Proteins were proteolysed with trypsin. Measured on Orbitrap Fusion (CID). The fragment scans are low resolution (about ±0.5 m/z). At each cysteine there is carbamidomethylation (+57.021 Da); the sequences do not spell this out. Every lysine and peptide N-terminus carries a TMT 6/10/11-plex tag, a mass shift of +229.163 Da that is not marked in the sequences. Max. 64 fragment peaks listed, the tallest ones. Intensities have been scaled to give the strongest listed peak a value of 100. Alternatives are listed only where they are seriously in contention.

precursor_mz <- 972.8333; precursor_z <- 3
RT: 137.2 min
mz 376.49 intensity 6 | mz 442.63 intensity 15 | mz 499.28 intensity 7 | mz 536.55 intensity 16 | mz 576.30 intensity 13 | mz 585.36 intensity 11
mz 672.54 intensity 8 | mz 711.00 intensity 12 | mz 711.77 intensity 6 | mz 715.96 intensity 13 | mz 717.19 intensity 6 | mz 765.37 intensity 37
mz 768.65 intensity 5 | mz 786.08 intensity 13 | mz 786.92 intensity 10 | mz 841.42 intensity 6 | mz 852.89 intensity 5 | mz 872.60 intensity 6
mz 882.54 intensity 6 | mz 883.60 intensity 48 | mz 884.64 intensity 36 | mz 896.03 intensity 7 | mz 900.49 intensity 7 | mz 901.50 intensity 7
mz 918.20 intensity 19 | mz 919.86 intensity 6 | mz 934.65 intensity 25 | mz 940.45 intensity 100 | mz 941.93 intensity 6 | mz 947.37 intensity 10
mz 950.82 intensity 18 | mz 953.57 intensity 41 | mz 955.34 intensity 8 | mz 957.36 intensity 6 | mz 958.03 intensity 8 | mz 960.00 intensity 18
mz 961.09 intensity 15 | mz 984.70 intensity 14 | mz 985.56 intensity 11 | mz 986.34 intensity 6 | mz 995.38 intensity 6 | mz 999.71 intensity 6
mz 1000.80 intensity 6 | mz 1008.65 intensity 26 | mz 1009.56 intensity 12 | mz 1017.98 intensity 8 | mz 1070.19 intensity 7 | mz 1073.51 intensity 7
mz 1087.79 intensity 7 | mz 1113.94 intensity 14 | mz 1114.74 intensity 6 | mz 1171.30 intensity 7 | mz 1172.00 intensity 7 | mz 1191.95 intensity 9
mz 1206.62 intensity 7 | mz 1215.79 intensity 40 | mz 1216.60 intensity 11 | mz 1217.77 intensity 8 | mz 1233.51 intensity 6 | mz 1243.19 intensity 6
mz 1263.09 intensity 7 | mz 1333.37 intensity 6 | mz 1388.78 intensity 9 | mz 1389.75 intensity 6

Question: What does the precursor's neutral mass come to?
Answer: In daltons, 2915.478, from (m/z − 1.00728) × 3.

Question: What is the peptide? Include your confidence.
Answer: KAGS(ph)DGDIMDSSTETPPISIK, high; else KAGSDGDIMDSST(ph)ETPPISIK, very low
The doubt is over which residue is modified.

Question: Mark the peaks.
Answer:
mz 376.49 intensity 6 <y1> | mz 442.63 intensity 15 <y6++> | mz 499.28 intensity 7 <b5++> | mz 536.55 intensity 16 <b7-H3PO4++> | mz 576.30 intensity 13 <y3> | mz 585.36 intensity 11 <b7++>
mz 672.54 intensity 8 <y4-NH3> | mz 711.00 intensity 12 <?> | mz 711.77 intensity 6 <?> | mz 715.96 intensity 13 <b10-H3PO4++> | mz 717.19 intensity 6 <?> | mz 765.37 intensity 37 <?>
mz 768.65 intensity 5 <y5-H2O> | mz 786.08 intensity 13 <?> | mz 786.92 intensity 10 <?> | mz 841.42 intensity 6 <?> | mz 852.89 intensity 5 <?> | mz 872.60 intensity 6 <?>
mz 882.54 intensity 6 <b4> | mz 883.60 intensity 48 <y6> | mz 884.64 intensity 36 <?> | mz 896.03 intensity 7 <?> | mz 900.49 intensity 7 <?> | mz 901.50 intensity 7 <?>
mz 918.20 intensity 19 <b14-H3PO4++> | mz 919.86 intensity 6 <?> | mz 934.65 intensity 25 <?> | mz 940.45 intensity 100 <prec-H3PO4+++> | mz 941.93 intensity 6 <?> | mz 947.37 intensity 10 <?>
mz 950.82 intensity 18 <?> | mz 953.57 intensity 41 <?> | mz 955.34 intensity 8 <?> | mz 957.36 intensity 6 <?> | mz 958.03 intensity 8 <b14-H2O++> | mz 960.00 intensity 18 <?>
mz 961.09 intensity 15 <?> | mz 984.70 intensity 14 <y7> | mz 985.56 intensity 11 <y7 isotope> | mz 986.34 intensity 6 <?> | mz 995.38 intensity 6 <?> | mz 999.71 intensity 6 <?>
mz 1000.80 intensity 6 <?> | mz 1008.65 intensity 26 <b15-H2O++> | mz 1009.56 intensity 12 <?> | mz 1017.98 intensity 8 <?> | mz 1070.19 intensity 7 <?> | mz 1073.51 intensity 7 <?>
mz 1087.79 intensity 7 <?> | mz 1113.94 intensity 14 <y8> | mz 1114.74 intensity 6 <?> | mz 1171.30 intensity 7 <b18++> | mz 1172.00 intensity 7 <?> | mz 1191.95 intensity 9 <?>
mz 1206.62 intensity 7 <?> | mz 1215.79 intensity 40 <?> | mz 1216.60 intensity 11 <?> | mz 1217.77 intensity 8 <?> | mz 1233.51 intensity 6 <?> | mz 1243.19 intensity 6 <?>
mz 1263.09 intensity 7 <?> | mz 1333.37 intensity 6 <?> | mz 1388.78 intensity 9 <y11> | mz 1389.75 intensity 6 <y11 isotope>

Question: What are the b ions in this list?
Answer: b4, b5, b7 and b18.

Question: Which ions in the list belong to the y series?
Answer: y1, y3, y6, y7, y8 and y11.

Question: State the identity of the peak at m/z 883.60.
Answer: The ion at m/z 883.60 is y6, corresponding to the last 6 residues (PPISIK), charge 1+.